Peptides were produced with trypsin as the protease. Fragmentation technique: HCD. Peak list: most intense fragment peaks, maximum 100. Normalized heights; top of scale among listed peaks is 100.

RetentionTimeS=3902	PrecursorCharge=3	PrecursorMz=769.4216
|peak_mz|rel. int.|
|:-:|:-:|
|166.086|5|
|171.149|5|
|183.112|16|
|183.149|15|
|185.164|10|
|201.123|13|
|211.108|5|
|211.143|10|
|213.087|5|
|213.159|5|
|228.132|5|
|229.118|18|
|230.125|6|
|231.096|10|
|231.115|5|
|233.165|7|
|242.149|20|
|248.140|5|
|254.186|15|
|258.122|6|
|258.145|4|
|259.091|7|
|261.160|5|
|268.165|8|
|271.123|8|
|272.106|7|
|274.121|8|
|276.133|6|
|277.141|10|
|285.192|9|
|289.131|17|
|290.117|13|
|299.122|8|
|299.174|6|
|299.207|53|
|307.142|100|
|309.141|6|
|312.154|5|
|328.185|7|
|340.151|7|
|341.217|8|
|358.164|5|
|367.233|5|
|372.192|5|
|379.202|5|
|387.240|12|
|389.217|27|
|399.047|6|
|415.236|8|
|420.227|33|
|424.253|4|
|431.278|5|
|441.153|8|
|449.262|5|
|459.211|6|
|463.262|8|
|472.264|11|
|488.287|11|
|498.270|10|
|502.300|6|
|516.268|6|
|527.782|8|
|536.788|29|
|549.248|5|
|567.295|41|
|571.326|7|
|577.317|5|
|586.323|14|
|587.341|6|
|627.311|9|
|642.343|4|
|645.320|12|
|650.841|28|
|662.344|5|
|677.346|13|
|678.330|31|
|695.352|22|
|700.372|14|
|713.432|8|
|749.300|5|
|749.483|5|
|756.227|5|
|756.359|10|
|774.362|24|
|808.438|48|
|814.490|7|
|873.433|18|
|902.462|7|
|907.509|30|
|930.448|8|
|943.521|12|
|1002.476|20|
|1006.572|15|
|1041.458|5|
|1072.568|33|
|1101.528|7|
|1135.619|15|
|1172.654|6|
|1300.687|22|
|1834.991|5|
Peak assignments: {"307.142": "y2 +C[Carbamidomethyl]K", "420.227": "y3 +I", "567.295": "y4 +F", "695.352": "y5 +Q", "808.438": "y6 +L", "907.509": "y7 +V", "1006.572": "y8 +V", "1135.619": "y9 +E", "299.207": "b2 +[Carbamidomethyl]-IK", "713.432": "b6", "814.490": "b7 +T", "943.521": "b8 +E", "472.264": "b8++", "1072.568": "b9 +E", "536.788": "b9++", "586.323": "b10++ +V", "1300.687": "b11 +E", "650.841": "b11++", "700.372": "b12++ +V", "289.131": "y2-H2O", "290.117": "y2-NH3", "678.330": "y5-NH3", "463.262": "b8-H2O++", "527.782": "b9-H2O++", "577.317": "b10-H2O++", "183.149": "internal PL-CO", "185.164": "internal VL-CO", "201.123": "internal EV-CO", "211.108": "internal EV-H2O", "211.143": "internal PL", "213.087": "internal TE-H2O", "213.159": "internal VL", "229.118": "internal EV", "231.096": "internal TE", "233.165": "internal FI-CO", "242.149": "internal LQ", "248.140": "internal QF-CO", "259.091": "internal EE", "261.160": "internal FI", "268.165": "internal PLG", "274.121": "internal IC[Carbamidomethyl]", "276.133": "internal QF", "328.185": "internal VEV", "341.217": "internal VLQ", "389.217": "internal LQF", "415.236": "internal PLGF", "459.211": "internal TEEV", "488.287": "internal VLQF", "502.300": "internal LQFI", "549.248": "internal QFIC[Carbamidomethyl]", "645.320": "internal PLGFTE"}
Top candidate: [Carbamidomethyl]-IKPLGFTEEVEVVLQFIC[Carbamidomethyl]K
Estimated confidence: low
Runners-up: IK[Carbamidomethyl]PLGFTEEVEVVLQFIC[Carbamidomethyl]K [very low]
Same sequence; the site is what is uncertain.